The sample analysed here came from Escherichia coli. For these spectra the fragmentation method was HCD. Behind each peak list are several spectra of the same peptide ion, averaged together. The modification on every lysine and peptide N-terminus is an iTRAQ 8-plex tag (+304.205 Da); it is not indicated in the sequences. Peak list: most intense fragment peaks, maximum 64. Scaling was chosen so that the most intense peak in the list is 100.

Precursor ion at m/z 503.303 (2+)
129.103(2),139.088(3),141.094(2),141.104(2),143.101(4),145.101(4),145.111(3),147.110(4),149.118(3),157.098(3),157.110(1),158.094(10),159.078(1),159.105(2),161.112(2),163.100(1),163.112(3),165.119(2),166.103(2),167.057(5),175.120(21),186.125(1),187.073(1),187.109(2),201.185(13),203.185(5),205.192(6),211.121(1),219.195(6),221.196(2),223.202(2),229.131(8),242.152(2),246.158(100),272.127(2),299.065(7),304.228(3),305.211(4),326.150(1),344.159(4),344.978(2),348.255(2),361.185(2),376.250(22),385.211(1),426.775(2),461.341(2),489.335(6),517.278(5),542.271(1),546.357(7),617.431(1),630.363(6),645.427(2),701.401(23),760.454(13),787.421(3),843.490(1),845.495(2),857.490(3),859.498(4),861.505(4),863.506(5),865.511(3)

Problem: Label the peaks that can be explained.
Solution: 129.103: int GV-CO, 157.098: int GV, 157.110: y1-H2O+, 158.094: y1-NH3+, 159.078: int DA-CO, 175.120: y1+, 187.073: int DA, 229.131: y2-NH3+, 246.158: y2+, 272.127: int GVD, 305.211: cleaved tag, 344.159: y3-NH3+, 348.255: a1+, 361.185: y3+, 376.250: b1+, 385.211: int LGVD, 461.341: a2+, 489.335: b2+, 517.278: y5+, 546.357: b3+, 617.431: a4+, 630.363: y6+, 645.427: b4+, 760.454: b5+

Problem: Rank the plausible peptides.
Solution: ALGVDAR - almost certain, 99%

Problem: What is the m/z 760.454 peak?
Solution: m/z 760.454 is b5+: the first 5 residues (ALGVD), charge 1+.

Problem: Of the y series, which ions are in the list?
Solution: y1, y2, y3, y5 and y6.

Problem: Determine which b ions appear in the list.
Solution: b1, b2, b3, b4 and b5.